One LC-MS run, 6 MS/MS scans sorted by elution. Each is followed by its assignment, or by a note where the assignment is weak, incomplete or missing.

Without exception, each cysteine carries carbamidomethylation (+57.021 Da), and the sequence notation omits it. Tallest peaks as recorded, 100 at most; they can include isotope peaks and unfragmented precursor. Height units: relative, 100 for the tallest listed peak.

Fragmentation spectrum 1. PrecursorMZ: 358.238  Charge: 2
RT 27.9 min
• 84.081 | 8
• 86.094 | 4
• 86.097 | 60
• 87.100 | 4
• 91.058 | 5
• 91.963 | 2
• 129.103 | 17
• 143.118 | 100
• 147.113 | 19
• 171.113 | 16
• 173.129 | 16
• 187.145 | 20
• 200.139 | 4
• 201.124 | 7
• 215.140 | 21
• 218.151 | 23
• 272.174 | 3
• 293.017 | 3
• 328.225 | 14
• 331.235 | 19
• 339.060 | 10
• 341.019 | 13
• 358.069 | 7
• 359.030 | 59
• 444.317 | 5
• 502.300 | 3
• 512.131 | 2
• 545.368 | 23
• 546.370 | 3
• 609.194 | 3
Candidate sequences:
* GITILAK	fairly confident, 95%
Peak identities: {"143.118": "a2", "86.097": "L/I immonium", "218.151": "y2", "545.368": "y5", "215.140": "internal-IT", "187.145": "internal-IT-CO", "331.235": "y3", "147.113": "y1", "129.103": "y1-H2O", "171.113": "b2", "328.225": "internal-ITI", "84.081": "K-NH3 immonium", "201.124": "y2-NH3", "444.317": "y4", "200.139": "y2-H2O", "87.100": "L/I immonium isotope", "546.370": "y5 isotope"}

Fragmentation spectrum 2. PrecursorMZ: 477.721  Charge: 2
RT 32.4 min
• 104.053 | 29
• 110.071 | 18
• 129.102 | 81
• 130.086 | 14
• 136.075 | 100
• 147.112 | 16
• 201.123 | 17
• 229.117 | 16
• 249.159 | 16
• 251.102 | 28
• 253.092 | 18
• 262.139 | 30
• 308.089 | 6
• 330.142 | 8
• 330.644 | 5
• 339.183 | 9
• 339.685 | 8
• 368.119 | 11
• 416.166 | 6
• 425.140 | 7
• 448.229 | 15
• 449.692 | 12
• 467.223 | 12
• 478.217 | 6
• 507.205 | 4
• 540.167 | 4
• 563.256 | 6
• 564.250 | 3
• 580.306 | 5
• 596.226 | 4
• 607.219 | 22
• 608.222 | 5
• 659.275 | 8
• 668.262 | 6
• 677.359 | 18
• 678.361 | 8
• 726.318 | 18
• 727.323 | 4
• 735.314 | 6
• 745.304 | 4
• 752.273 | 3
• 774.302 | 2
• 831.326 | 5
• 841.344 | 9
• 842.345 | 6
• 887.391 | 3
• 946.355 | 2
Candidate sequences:
* IDYDWSR	leaning, 75%
* something else	doubtful, 25%
Peak identities: {"136.075": "Y immonium", "726.318": "y5", "201.123": "a2", "229.117": "b2", "448.229": "y3", "841.344": "y6", "842.345": "y6 isotope", "563.256": "y4", "727.323": "y5 isotope", "507.205": "b4"}

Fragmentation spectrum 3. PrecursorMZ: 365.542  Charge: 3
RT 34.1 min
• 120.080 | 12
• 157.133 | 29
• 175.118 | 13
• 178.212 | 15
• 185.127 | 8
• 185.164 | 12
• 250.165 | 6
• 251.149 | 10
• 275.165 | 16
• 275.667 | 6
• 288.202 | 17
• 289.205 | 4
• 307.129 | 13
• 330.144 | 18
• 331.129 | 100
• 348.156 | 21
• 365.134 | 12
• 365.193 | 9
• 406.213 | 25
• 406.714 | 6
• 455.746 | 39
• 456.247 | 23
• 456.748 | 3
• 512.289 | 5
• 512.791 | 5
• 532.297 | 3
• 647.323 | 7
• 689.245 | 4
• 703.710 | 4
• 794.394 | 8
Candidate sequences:
* ALVFDRFAR	confident, 98%
Peak identities: {"455.746": "y7 2+", "157.133": "a2", "406.213": "y6 2+", "456.247": "y7 2+ isotope", "275.165": "y4 2+", "175.118": "y1", "120.080": "F immonium", "794.394": "y6-NH3", "185.127": "b2", "647.323": "y5-NH3", "275.667": "y4 2+ isotope", "406.714": "y6 2+ isotope", "512.791": "y8 2+ isotope", "512.289": "y8 2+", "456.748": "y7 2+ 2nd isotope", "532.297": "y4-NH3"}

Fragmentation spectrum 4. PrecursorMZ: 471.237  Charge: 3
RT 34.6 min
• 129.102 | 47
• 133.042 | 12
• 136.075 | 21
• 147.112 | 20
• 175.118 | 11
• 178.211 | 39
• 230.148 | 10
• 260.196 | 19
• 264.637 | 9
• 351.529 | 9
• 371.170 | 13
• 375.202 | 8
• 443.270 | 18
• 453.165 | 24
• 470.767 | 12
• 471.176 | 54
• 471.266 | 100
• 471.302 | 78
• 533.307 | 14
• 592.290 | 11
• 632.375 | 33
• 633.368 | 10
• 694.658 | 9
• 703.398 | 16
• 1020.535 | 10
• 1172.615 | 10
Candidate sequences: not identified

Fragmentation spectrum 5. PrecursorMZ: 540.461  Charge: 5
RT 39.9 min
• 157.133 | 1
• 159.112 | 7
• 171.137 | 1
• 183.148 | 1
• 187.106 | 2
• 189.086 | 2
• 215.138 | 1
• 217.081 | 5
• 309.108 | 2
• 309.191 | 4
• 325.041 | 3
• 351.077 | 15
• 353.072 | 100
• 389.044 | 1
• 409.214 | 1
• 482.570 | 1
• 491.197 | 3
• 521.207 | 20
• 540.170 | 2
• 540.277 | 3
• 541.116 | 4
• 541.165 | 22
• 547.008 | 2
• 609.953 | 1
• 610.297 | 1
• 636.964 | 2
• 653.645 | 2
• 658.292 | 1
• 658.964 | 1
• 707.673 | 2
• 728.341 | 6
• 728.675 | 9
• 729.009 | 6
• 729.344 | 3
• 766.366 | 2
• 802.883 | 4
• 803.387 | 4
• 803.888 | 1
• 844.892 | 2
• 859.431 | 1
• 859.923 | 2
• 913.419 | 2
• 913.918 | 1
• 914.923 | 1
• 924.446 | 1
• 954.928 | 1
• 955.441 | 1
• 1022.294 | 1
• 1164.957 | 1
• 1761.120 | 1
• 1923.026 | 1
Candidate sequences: unassigned

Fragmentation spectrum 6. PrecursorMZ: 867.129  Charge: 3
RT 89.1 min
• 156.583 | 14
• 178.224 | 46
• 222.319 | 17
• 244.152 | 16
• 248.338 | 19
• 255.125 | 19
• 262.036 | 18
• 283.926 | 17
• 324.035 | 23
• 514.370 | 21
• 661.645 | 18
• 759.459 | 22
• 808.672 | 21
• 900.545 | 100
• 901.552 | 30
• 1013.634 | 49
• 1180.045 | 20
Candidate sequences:
* LQSTDTWQDGINGGLLGITDLLLR	tentative, 60%
* something else	tentative, 40%
Peak identities: {"900.545": "y8", "1013.634": "y9", "901.552": "y8 isotope", "514.370": "y4"}

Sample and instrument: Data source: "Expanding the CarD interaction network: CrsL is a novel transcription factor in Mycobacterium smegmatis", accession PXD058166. The sample was prepared from Mycolicibacterium smegmatis. The sample: material: cells; genotype: ApeB-FLAG; treatment: anhydrotetracycline induction; dose: 10 ng/mL anhydrotetracycline; time: stationary phase (24 h); medium: Middlebrook 7H9 with 0.2% glycerol and 0.05% Tween 80; extract: anti-FLAG immunoprecipitation eluate. Proteolysis was carried out with trypsin. The mass spectrometer used was Orbitrap Fusion Lumos, with HCD as the fragmentation method.